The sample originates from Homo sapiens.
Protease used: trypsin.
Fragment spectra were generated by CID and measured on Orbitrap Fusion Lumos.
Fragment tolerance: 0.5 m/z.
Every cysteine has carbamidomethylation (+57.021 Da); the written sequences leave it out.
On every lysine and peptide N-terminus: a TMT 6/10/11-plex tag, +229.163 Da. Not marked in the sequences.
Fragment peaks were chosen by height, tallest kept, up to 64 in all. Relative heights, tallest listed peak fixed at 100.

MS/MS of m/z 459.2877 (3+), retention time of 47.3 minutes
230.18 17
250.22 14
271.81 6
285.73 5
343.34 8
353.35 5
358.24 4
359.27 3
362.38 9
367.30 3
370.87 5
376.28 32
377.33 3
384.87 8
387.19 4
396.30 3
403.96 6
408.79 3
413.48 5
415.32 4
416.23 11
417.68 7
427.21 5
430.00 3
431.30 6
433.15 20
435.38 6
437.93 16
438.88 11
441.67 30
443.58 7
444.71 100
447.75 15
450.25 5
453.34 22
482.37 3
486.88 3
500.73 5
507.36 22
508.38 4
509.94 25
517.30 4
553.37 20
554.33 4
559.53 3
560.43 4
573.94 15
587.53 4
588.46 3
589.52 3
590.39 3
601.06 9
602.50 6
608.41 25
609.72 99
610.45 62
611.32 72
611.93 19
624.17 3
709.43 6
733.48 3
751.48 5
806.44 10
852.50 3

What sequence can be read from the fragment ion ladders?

Neutral precursor mass: 1374.841 Da, from m/z 459.2877 at charge 3+.

Series: y; read from: C-terminus; start: water plus a proton (19.018):
y1 376.28: +357.26 = K(+229.16)
y2 507.36: +131.08 = M
y3 608.41: +101.05 = T
y4 709.43: +101.02 = T
y5 806.44: +97.01 = P
Last y ion to MH+: 569.41 = an unassigned stretch

Partial sequence: <gap 569.41>PTTMK.

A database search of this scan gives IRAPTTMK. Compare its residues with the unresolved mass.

Gap 569.41 -> (tmt)-IRA (569.385)
Whole peptide: calculated 1374.842 Da, measured 1374.841.

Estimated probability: 99%
What each peak is:
b2(2+)	250.22
b1	343.34
y1	376.28
y1+i	377.33
b5(2+)	384.87
y5(2+)	403.96
b6(2+)	435.38
prec-H2O(3+)	453.34
b2-NH3	482.37
y2	507.36
y7(2+)	517.30
b3-NH3	553.37
b3-NH3+i	554.33
y3	608.41
y4	709.43
y5	806.44